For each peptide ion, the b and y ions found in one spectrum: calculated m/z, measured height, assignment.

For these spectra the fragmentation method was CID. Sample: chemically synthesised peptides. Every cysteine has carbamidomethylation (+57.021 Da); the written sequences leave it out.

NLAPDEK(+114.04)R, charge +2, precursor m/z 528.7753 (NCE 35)
228.134 (32) <b2>
299.171 (34) <b3>
379.693 (10) <y5 2+>
396.224 (1) <b4>
415.212 (13) <y6 2+>
417.257 (4) <y2>
471.754 (4) <y7 2+>
511.251 (8) <b5>
546.299 (2) <y3>
640.294 (2) <b6>
661.326 (1) <y4>
758.379 (100) <y5>
829.416 (13) <y6>

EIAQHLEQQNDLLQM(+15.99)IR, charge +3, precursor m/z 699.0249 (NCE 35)
243.134 (3) <b2>
282.152 (3) <y4 2+>
288.203 (11) <y2>
338.694 (6) <y5 2+>
395.236 (6) <y6 2+>
411.211 (1) <b7 2+>
435.238 (32) <y3>
452.750 (3) <y7 2+>
475.241 (4) <b8 2+>
509.771 (4) <y8 2+>
539.270 (11) <b9 2+>
563.297 (100) <y4>
573.800 (10) <y9 2+>
579.289 (5) <b5>
596.291 (17) <b10 2+>
637.830 (13) <y10 2+>
653.805 (61) <b11 2+>
676.381 (84) <y5>
692.373 (4) <b6>
702.351 (3) <y11 2+>
710.347 (32) <b12 2+>
758.893 (16) <y12 2+>
766.889 (60) <b13 2+>
789.465 (25) <y6>
821.415 (16) <b7>
827.422 (4) <y13 2+>
830.918 (25) <b14 2+>
891.452 (2) <y14 2+>
904.492 (44) <y7>
926.970 (16) <y15 2+>
949.474 (9) <b8>
960.978 (49) <b16 2+>
1018.535 (11) <y8>
1077.532 (5) <b9>
1146.594 (2) <y9>
1191.575 (1) <b10>
1306.602 (2) <b11>
1419.686 (1) <b12>

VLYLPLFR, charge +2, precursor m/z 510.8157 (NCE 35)
213.160 (28) <b2>
266.666 (1) <y4 2+>
376.223 (21) <b3>
404.739 (7) <y6 2+>
461.281 (14) <y7 2+>
489.307 (29) <b4>
532.324 (66) <y4>
645.408 (25) <y5>
808.472 (100) <y6>
921.556 (2) <y7>

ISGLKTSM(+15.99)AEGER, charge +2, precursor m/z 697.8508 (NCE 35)
258.145 (19) <b3>
344.205 (6) <b7 2+>
361.183 (25) <y3>
371.229 (12) <b4>
490.226 (6) <y4>
499.324 (12) <b5>
512.740 (38) <y9 2+>
561.263 (12) <y5>
569.282 (19) <y10 2+>
597.793 (50) <y11 2+>
600.372 (25) <b6>
641.309 (62) <y12 2+>
708.298 (6) <y6>
795.330 (31) <y7>
834.439 (6) <b8>
896.378 (100) <y8>
1024.473 (38) <y9>
1034.519 (19) <b10>
1220.583 (12) <b12>

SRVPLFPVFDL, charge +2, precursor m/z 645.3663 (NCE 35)
244.140 (3) <b2>
247.129 (6) <y2>
343.209 (8) <b3>
394.197 (10) <y3>
399.237 (3) <b7 2+>
448.771 (7) <b8 2+>
522.305 (25) <b9 2+>
553.346 (20) <b5>
579.819 (46) <b10 2+>
590.318 (86) <y5>
700.414 (100) <b6>
737.387 (16) <y6>
797.467 (1) <b7>
896.535 (32) <b8>
947.524 (11) <y8>
1043.604 (15) <b9>
1046.592 (3) <y9>
1158.631 (2) <b10>

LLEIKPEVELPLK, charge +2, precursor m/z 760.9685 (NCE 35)
227.175 (6) <b2>
356.218 (21) <b3>
357.250 (16) <y3>
462.774 (2) <y8 2+>
469.302 (8) <b4>
470.334 (14) <y4>
526.821 (5) <y9 2+>
583.363 (8) <y10 2+>
597.397 (2) <b5>
599.376 (2) <y5>
647.884 (8) <y11 2+>
694.450 (1) <b6>
698.445 (4) <y6>
704.427 (8) <y12 2+>
823.492 (1) <b7>
827.487 (2) <y7>
922.561 (2) <b8>
924.540 (100) <y8>
1051.603 (11) <b9>
1052.635 (29) <y9>
1164.688 (13) <b10>
1165.719 (17) <y10>
1294.762 (5) <y11>
1374.824 (2) <b12>

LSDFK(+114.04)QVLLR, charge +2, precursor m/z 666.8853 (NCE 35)
201.123 (1) <b2>
288.203 (26) <y2>
316.150 (5) <b3>
401.287 (37) <y3>
417.211 (2) <b6 2+>
435.780 (10) <y6 2+>
463.219 (2) <b4>
500.355 (21) <y4>
509.314 (35) <y7 2+>
523.287 (2) <b8 2+>
566.827 (31) <y8 2+>
579.830 (4) <b9 2+>
610.343 (100) <y9 2+>
628.414 (42) <y5>
705.357 (19) <b5>
833.415 (7) <b6>
870.552 (24) <y6>
932.484 (19) <b7>
1017.620 (8) <y7>
1045.568 (22) <b8>
1132.647 (7) <y8>
1158.652 (16) <b9>

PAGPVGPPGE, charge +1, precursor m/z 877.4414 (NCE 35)
302.135 (12) <y3>
323.171 (3) <b4>
399.187 (100) <y4>
422.240 (32) <b5>
456.209 (39) <y5>
479.261 (23) <b6>
555.277 (3) <y6>
576.314 (19) <b7>
652.330 (44) <y7>
673.367 (3) <b8>
709.352 (93) <y8>
730.388 (17) <b9>
780.389 (7) <y9>

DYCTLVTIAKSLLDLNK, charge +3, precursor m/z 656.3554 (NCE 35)
279.098 (5) <b2>
374.240 (1) <y3>
439.128 (5) <b3>
465.785 (1) <y8 2+>
489.267 (2) <y4>
501.303 (1) <y9 2+>
540.176 (3) <b4>
557.845 (4) <y10 2+>
583.300 (1) <b10 2+>
602.351 (7) <y5>
608.369 (9) <y11 2+>
626.816 (3) <b11 2+>
683.358 (2) <b12 2+>
714.445 (10) <y13 2+>
715.435 (2) <y6>
752.328 (3) <b6>
764.969 (44) <y14 2+>
797.413 (1) <b14 2+>
802.467 (5) <y7>
844.984 (100) <y15 2+>
853.376 (2) <b7>
966.460 (1) <b8>

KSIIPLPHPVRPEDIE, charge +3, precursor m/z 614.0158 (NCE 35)
261.145 (6) <y2>
375.250 (3) <b7 2+>
442.302 (4) <b4>
443.779 (8) <b8 2+>
477.748 (7) <y8 2+>
505.214 (1) <y4>
539.355 (3) <b5>
541.840 (11) <b10 2+>
546.278 (3) <y9 2+>
594.804 (17) <y10 2+>
602.267 (13) <y5>
651.346 (2) <y11 2+>
652.439 (8) <b6>
668.417 (2) <b12 2+>
699.872 (56) <y12 2+>
732.938 (4) <b13 2+>
749.492 (5) <b7>
756.414 (17) <y13 2+>
758.368 (5) <y6>
790.451 (17) <b14 2+>
812.956 (11) <y14 2+>
846.993 (47) <b15 2+>
856.473 (100) <y15 2+>
857.436 (31) <y7>
886.551 (7) <b8>
954.489 (35) <y8>
1091.548 (2) <y9>
1188.601 (5) <y10>
1398.738 (2) <y12>

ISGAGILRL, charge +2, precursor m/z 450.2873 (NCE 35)
132.102 (3) <y1>
201.123 (36) <b2>
258.145 (6) <b3>
288.203 (15) <y2>
329.182 (34) <b4>
350.229 (5) <y7 2+>
384.740 (75) <b8 2+>
386.203 (13) <b5>
393.745 (11) <y8 2+>
401.287 (49) <y3>
499.287 (23) <b6>
514.371 (16) <y4>
571.393 (71) <y5>
612.372 (7) <b7>
642.430 (10) <y6>
699.451 (100) <y7>
768.473 (18) <b8>
786.483 (37) <y8>

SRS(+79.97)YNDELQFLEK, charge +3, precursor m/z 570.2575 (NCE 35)
195.123 (2) <y3 2+>
244.140 (3) <b2>
268.658 (2) <y4 2+>
276.155 (16) <y2>
332.687 (12) <y5 2+>
344.626 (10) <b5 2+>
389.239 (38) <y3>
402.140 (22) <b6 2+>
411.139 (5) <b3>
453.750 (13) <y7 2+>
466.661 (47) <b7 2+>
511.264 (18) <y8 2+>
523.203 (61) <b8 2+>
536.308 (66) <y4>
587.232 (19) <b9 2+>
660.766 (16) <b10 2+>
664.366 (100) <y5>
688.245 (19) <b5>
717.308 (31) <b11 2+>
733.316 (5) <y11 2+>
777.451 (64) <y6>
781.830 (40) <b12 2+>
803.272 (14) <b6>
811.367 (6) <y12 2+>
906.493 (9) <y7>
932.315 (24) <b7>
1021.520 (4) <y8>
1045.399 (5) <b8>

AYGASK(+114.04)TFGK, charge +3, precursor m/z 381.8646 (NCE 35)
204.134 (2) <y2>
235.108 (14) <b2>
292.129 (1) <b3>
346.672 (1) <b6 2+>
347.698 (2) <y5 2+>
351.203 (3) <y3>
363.166 (7) <b4>
391.214 (7) <y6 2+>
426.732 (3) <y7 2+>
452.250 (5) <y4>
455.243 (100) <y8 2+>
536.775 (10) <y9 2+>
781.420 (1) <y6>

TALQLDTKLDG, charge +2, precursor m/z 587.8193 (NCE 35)
173.092 (2) <b2>
191.066 (3) <y2>
286.176 (5) <b3>
304.150 (3) <y3>
414.235 (6) <b4>
432.245 (3) <y4>
436.248 (6) <b8 2+>
445.235 (2) <y8 2+>
492.790 (6) <b9 2+>
501.777 (18) <y9 2+>
527.319 (9) <b5>
533.293 (5) <y5>
537.295 (5) <y10 2+>
550.303 (100) <b10 2+>
642.346 (4) <b6>
648.320 (15) <y6>
743.393 (5) <b7>
761.404 (17) <y7>
871.488 (12) <b8>
889.463 (10) <y8>
984.572 (22) <b9>
1002.547 (5) <y9>